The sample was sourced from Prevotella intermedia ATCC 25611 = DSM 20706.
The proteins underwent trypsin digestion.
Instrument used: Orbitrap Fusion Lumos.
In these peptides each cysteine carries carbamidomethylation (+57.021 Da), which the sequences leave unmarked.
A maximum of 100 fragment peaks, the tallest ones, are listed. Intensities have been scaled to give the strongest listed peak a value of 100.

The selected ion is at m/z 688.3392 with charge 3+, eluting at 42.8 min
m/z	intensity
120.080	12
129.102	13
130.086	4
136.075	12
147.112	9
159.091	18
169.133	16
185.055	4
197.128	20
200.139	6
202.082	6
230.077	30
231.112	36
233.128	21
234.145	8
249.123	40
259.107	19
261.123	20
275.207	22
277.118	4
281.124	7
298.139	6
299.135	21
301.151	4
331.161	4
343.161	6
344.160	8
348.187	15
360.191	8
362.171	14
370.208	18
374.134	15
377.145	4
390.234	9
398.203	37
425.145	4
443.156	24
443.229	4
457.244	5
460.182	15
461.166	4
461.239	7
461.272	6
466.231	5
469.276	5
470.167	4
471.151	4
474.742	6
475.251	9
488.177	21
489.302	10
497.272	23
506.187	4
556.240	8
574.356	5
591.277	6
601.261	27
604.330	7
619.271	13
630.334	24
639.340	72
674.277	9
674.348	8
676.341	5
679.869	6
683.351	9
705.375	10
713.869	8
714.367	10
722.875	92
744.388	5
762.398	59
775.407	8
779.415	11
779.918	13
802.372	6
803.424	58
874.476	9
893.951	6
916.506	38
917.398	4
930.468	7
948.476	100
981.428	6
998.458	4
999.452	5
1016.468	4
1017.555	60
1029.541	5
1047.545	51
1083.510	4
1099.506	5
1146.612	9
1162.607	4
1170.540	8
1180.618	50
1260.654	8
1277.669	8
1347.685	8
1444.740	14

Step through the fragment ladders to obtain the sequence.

Precursor m/z 688.3392 at 3+ works out to 2061.996 Da neutral mass.

Stepping through the y ions from the C-terminus, beginning from water plus a proton (19.018):
y1 147.112: +128.094 = K
y2 275.207: +128.095 = K
y3 390.234: +115.027 = D
y4 489.302: +99.068 = V
y5 604.330: +115.028 = D
y6 705.375: +101.045 = T
y7 762.398: +57.023 = G
y8 948.476: +186.078 = W
y9 1047.545: +99.069 = V
y10 1146.612: +99.067 = V
y11 1260.654: +114.042 = N
y12 1347.685: +87.031 = S
y13 1444.740: +97.055 = P
From the last y ion up to MH+: 618.26 = a stretch that the mass alone does not identify

b ladder, starting at 1.007 for a proton, read from the N-terminus:
b2 277.118: +276.111 = a gap that could be E + F
b4 506.187: +229.069 = a gap that could be D + N
b5 619.271: +113.084 = L/I
b? 917.398: +298.127 = a stretch that the mass alone does not identify
b? 1016.468: +99.070 = V

So far the sequence reads <276.111><229.069>LPSNVVWGTDVDKK, with masses in place of the unread parts. Any L could be I.

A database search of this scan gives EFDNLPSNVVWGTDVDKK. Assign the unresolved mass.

276.111: EF, 276.111 by calculation
229.069: DN, 229.070 by calculation
Total: 2062.001 Da calculated, 2061.996 Da from the precursor.

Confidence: 99%
Marked peaks:
| m/z | ion |
|---|---|
| 120.080 | F immonium |
| 129.102 | y1-H2O+ |
| 130.086 | y1-NH3+ |
| 147.112 | y1+ |
| 159.091 | W immonium |
| 202.082 | internal SN |
| 230.077 | internal DN |
| 249.123 | a2+ |
| 259.107 | b2-H2O+ |
| 275.207 | y2+ |
| 277.118 | b2+ |
| 281.124 | internal PSN-H2O |
| 299.135 | internal PSN |
| 301.151 | internal SNV |
| 343.161 | internal DNL |
| 374.134 | b3-H2O+ |
| 377.145 | internal FDN |
| 390.234 | y3+ |
| 398.203 | internal PSNV |
| 460.182 | internal WGTD |
| 466.231 | y8-NH3++ |
| 474.742 | y8++ |
| 488.177 | b4-H2O+ |
| 489.302 | y4+ |
| 497.272 | internal PSNVV |
| 506.187 | b4+ |
| 591.277 | a5+ |
| 601.261 | b5-H2O+ |
| 604.330 | y5+ |
| 619.271 | b5+ |
| 674.348 | y12++ |
| 683.351 | internal PSNVVW |
| 705.375 | y6+ |
| 713.869 | y13-H2O++ |
| 714.367 | y13-NH3++ |
| 722.875 | y13++ |
| 744.388 | y7-H2O+ |
| 762.398 | y7+ |
| 779.415 | y14++ |
| 779.918 | y14++ isotope |
| 893.951 | y16++ |
| 917.398 | b8+ |
| 930.468 | y8-H2O+ |
| 948.476 | y8+ |
| 998.458 | b9-H2O+ |
| 999.452 | b9-H2O+ isotope |
| 1016.468 | b9+ |
| 1029.541 | y9-H2O+ |
| 1047.545 | y9+ |
| 1146.612 | y10+ |
| 1260.654 | y11+ |
| 1347.685 | y12+ |
| 1444.740 | y13+ |
Probably mixed in: VPYTLDNLLNSK, 2+, precursor 688.87. Ions: b2+ 197.128, y2+ 234.145, y3+ 348.187, b3+ 360.191, b4+ 461.239, y4+ 461.272, y5+ 574.356, y7+ 803.424, y8+ 916.506, y9+ 1017.555, y10+ 1180.618, y11+ 1277.669